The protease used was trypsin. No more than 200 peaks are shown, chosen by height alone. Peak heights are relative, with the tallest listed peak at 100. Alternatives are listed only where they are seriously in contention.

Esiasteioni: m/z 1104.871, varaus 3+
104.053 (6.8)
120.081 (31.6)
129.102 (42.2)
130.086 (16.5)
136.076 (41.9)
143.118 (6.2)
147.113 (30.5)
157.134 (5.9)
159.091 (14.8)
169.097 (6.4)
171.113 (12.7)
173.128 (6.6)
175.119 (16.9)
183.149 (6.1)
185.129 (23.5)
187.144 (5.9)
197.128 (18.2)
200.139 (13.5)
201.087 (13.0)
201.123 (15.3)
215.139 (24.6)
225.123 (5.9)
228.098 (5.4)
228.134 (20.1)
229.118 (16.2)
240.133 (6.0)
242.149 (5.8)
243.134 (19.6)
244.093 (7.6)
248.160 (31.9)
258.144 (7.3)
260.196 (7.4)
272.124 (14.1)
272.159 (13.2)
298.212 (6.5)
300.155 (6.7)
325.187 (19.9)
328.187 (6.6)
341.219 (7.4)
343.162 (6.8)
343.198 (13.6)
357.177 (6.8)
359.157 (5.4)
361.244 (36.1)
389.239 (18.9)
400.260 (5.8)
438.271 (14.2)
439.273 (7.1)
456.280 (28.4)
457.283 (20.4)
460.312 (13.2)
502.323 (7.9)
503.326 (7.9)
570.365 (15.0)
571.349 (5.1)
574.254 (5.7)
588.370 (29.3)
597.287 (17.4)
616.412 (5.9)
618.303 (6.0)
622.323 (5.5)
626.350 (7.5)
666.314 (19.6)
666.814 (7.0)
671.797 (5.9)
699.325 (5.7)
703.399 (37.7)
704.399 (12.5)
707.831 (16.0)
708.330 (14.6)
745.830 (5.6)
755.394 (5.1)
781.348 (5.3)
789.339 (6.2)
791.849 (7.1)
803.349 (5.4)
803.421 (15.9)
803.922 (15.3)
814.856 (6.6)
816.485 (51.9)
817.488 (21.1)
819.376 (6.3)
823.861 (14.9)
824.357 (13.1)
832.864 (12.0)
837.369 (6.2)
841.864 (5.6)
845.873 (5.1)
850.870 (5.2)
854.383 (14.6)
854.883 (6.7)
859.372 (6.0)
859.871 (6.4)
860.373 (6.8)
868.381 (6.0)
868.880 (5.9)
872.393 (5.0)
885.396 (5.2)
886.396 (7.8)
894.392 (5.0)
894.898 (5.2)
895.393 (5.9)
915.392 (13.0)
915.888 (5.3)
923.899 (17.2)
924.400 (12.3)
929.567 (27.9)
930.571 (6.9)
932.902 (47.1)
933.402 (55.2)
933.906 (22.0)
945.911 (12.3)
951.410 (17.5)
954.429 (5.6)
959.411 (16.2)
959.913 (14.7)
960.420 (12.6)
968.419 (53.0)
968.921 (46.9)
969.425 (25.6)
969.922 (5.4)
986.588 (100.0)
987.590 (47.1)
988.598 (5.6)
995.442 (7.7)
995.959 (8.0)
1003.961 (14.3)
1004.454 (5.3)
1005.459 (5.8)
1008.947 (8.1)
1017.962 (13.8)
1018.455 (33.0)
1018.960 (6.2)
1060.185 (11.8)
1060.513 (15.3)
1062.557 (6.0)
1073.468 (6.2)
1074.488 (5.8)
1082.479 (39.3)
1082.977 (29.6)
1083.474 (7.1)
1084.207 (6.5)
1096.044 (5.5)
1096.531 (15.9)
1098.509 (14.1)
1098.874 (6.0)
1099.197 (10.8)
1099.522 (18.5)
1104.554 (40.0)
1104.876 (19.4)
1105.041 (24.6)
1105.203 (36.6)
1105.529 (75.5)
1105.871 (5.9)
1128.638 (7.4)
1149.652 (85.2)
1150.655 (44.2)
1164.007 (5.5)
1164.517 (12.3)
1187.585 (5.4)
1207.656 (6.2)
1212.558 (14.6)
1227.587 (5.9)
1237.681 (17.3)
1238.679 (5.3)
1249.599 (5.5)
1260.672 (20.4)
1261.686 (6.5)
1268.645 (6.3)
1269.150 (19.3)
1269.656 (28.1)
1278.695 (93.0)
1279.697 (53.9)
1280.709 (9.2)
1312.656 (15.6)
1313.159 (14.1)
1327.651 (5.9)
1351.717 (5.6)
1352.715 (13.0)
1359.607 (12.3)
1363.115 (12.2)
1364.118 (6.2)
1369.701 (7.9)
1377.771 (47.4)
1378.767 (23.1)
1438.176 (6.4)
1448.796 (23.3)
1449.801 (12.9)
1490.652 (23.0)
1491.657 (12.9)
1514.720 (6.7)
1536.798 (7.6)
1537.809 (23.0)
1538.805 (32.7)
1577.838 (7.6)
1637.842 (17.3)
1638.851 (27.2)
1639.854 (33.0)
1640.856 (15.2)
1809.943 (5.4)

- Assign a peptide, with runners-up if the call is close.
  (-17.03)-QLEKDTERDNFMSSAEAVEYGLIDQVLTK
Est. probability: 0.99
Could also be: nothing close

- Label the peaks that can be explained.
  y1 (147.11), y2 (248.16), y3 (361.24), y4 (460.31), y5 (588.37), y6 (703.40), y7 (816.49), y8 (929.57), y9 (986.59), y10 (1149.65), y11 (1278.70), y12 (1377.77), y13 (1448.80), y14 (1577.84), b2 (225.12), b5 (597.29), b9 (1098.51), b10 (1212.56), b11 (1359.61), b12 (1490.65), b12²⁺ (745.83), b13²⁺ (789.34), b14²⁺ (832.86), b15²⁺ (868.38), b16²⁺ (932.90), b17²⁺ (968.42), b18²⁺ (1017.96), b19²⁺ (1082.48), b20²⁺ (1164.01), b24²⁺ (1363.12), y1-H2O (129.10), y1-NH3 (130.09), y5-H2O (570.37), y5-NH3 (571.35), y6-H2O²⁺ (343.20), y8-H2O²⁺ (456.28), y11-H2O (1260.67), b11-NH3²⁺ (671.80), b14-H2O²⁺ (823.86), b15-H2O²⁺ (859.37), b16-H2O²⁺ (923.90), b17-H2O²⁺ (959.41), b18-H2O²⁺ (1008.95), b19-H2O²⁺ (1073.47), a2 (197.13), precursor-H2O³⁺ (1098.87), precursor³⁺ (1104.88), internal AV-CO (143.12), internal AV (171.11), internal LT-CO (187.14), internal QV-CO (200.14), internal AE (201.09), internal VE-CO (201.12), internal LT (215.14), internal QV (228.13), internal VE (229.12), internal EK-H2O (240.13), internal LE (243.13), internal DQ (244.09), internal EK (258.14), internal AEA (272.12), internal EAV (300.16), internal QVL (341.22), internal DQV (343.16), internal IDQ (357.18), internal SAEA (359.16), immonium M (104.05), immonium F (120.08), immonium Y (136.08), y6 M+1 (704.40), y7 M+1 (817.49), b14-H2O²⁺ M+1 (824.36), b15-H2O²⁺ M+1 (859.87), b15-H2O²⁺ M+2 (860.37), b15²⁺ M+1 (868.88), b16-H2O²⁺ M+1 (924.40), y8 M+1 (930.57), b16²⁺ M+1 (933.40), b16²⁺ M+2 (933.91), b17-H2O²⁺ M+1 (959.91), b17-H2O²⁺ M+2 (960.42), b17²⁺ M+1 (968.92), b17²⁺ M+2 (969.43), b17²⁺ M+3 (969.92), y9 M+1 (987.59), y9 M+2 (988.60), b18²⁺ M+1 (1018.46), b18²⁺ M+2 (1018.96), b19²⁺ M+1 (1082.98), b19²⁺ M+2 (1083.47), b9 M+1 (1099.52), precursor³⁺ M+1 (1105.20), precursor³⁺ M+2 (1105.53), precursor³⁺ M+3 (1105.87), y10 M+1 (1150.66), b20²⁺ M+1 (1164.52), y11-H2O M+1 (1261.69), y11 M+1 (1279.70), y11 M+2 (1280.71), y12 M+1 (1378.77), y13 M+1 (1449.80), b12 M+1 (1491.66)

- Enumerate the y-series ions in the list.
  y1, y2, y3, y4, y5, y6, y7, y8, y9, y10, y11, y12, y13 and y14.

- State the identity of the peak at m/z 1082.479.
  m/z 1082.479 is identified as b19²⁺, representing the first 19 residues (QLEKDTERDNFMSSAEAVE), charge 2+.

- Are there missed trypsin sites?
  Number missed: 2, directly after K4 and R8.